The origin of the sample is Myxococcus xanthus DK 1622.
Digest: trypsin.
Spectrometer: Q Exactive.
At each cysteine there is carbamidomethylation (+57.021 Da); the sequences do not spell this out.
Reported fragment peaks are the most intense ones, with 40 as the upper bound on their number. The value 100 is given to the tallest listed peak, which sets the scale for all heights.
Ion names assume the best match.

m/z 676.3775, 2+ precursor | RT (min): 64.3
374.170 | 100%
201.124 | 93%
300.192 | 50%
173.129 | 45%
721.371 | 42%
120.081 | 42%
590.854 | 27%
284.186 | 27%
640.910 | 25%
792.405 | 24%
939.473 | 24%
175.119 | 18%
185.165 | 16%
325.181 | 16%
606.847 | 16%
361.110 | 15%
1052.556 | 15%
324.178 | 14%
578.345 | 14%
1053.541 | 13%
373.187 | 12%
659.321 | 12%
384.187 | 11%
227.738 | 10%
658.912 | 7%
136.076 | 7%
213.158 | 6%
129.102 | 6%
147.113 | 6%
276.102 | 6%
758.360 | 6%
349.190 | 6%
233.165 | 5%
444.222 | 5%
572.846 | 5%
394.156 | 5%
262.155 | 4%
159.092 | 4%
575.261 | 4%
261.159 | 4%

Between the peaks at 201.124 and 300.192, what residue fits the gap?
The match is valine (V): gap 99.068, residue mass 99.068.

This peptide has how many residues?
It contains 12 residues.

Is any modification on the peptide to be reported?
Negative.

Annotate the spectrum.
m/z 147.113: y1 +K
m/z 349.190: y3 +AM
m/z 721.371: y6 +PFQ
m/z 792.405: y7 +A
m/z 939.473: y8 +F
m/z 1052.556: y9 +L
m/z 201.124: b2 +SL
m/z 300.192: b3 +V
m/z 129.102: y1-H2O
m/z 173.129: a2
m/z 185.165: int LV-CO
m/z 213.158: int LV
m/z 233.165: int LF-CO
m/z 261.159: int LF
m/z 373.187: int PFQ
m/z 444.222: int APFQ
m/z 575.261: int PFQAM
m/z 120.081: imm(F)

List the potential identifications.
SLVLFAPFQAMK [very strong]

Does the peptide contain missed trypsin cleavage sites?
None.

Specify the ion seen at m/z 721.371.
Ion: y6. m/z: 721.371. Corresponds to the last 6 residues (PFQAMK), charge 1+.

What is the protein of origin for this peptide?
Conserved domain protein (MXAN_2797, Q1D8K9), residues 185 to 196.

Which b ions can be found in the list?
b2 and b3.